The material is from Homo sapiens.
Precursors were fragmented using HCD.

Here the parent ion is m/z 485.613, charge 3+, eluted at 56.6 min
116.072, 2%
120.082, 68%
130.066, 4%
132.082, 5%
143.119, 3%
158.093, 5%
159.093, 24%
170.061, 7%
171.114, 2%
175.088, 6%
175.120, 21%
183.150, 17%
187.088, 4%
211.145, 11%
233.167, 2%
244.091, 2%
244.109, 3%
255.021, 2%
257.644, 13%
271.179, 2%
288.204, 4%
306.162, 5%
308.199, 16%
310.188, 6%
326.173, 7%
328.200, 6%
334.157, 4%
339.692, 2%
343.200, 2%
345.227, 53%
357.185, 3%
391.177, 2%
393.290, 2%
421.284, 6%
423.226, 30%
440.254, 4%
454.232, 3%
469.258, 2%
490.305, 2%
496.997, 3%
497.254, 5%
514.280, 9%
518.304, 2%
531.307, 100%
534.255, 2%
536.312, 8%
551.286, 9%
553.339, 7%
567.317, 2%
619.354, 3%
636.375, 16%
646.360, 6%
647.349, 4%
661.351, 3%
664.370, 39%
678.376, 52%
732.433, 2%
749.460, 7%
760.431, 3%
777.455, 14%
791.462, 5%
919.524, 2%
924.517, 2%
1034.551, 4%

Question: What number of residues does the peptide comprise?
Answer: 12 residues.

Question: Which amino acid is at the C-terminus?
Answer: R (arginine).

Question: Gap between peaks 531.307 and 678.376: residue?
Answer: The residue mass of phenylalanine (F) is 147.068, which matches the gap of 147.069.

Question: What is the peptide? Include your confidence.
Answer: LPPLDQLFWGLR
ID confidence: very high
Lower-ranked matches: n/a

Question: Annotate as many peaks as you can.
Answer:
120.082  Imm-F
143.119  int(GL-CO)
158.093  y1-NH3
159.093  Imm-W
171.114  int(GL)
175.120  y1
183.150  a2
211.145  b2
244.109  int(WG)
257.644  y4-NH3^2
271.179  y2-NH3
288.204  y2
306.162  int(FW-CO)
308.199  b3
326.173  int(PLD)
328.200  y3-NH3
334.157  int(FW)
339.692  y5^2
345.227  y3
391.177  int(FWG)
393.290  a4
421.284  b4
423.226  int(PPLD)
454.232  int(PLDQ)
514.280  y4-NH3
518.304  b5-H2O
531.307  y4
536.312  b5
551.286  int(PPLDQ)
567.317  int(PLDQL)
636.375  a6
646.360  b6-H2O
647.349  b6-NH3
661.351  y5-NH3
664.370  b6
678.376  y5
749.460  a7
760.431  b7-NH3
777.455  b7
791.462  y6
919.524  y7
924.517  b8
1034.551  y8

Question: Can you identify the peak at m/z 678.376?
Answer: m/z 678.376 corresponds to y5, i.e. the last 5 residues (FWGLR), charge 1+.